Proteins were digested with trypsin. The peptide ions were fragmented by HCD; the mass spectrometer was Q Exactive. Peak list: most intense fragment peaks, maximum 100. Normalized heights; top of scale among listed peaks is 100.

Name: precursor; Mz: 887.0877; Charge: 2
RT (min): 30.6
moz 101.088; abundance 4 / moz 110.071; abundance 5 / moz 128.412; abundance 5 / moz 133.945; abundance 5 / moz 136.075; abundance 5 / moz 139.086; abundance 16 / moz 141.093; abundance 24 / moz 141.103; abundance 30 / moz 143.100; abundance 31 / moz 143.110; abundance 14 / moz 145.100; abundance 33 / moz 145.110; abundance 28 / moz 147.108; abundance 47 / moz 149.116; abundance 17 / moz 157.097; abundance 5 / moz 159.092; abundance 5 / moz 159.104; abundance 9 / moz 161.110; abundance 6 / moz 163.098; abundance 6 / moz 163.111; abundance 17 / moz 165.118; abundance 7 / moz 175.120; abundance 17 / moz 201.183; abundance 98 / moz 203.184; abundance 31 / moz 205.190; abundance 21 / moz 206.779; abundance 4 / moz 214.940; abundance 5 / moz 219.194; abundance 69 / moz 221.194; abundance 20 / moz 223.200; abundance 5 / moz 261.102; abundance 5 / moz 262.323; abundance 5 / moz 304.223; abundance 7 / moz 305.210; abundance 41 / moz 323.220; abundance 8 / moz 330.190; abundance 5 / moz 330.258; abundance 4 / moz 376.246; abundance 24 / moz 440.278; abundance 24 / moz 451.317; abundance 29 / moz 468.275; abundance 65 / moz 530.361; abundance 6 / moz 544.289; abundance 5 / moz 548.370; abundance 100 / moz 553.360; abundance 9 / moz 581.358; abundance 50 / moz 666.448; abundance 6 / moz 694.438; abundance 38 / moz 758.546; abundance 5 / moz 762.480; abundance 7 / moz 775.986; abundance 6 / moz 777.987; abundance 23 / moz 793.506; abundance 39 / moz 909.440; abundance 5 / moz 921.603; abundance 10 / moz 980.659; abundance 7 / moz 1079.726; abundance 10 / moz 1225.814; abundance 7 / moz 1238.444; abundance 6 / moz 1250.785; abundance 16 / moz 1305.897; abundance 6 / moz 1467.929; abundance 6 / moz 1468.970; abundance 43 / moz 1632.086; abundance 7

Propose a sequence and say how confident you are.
{"(+304.21)-YLLVK(+304.21)PK(+304.21)": "99%"}

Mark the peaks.
136.075 immonium Y | 305.210 whole tag | 440.278 a1 | 451.317 y1 | 468.275 b1 | 530.361 y2-H2O | 548.370 y2 | 553.360 a2 | 581.358 b2 | 666.448 a3 | 694.438 b3 | 793.506 b4 | 980.659 y3 | 1079.726 y4 | 1225.814 b5 | 1305.897 y6

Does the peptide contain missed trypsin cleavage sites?
None were missed.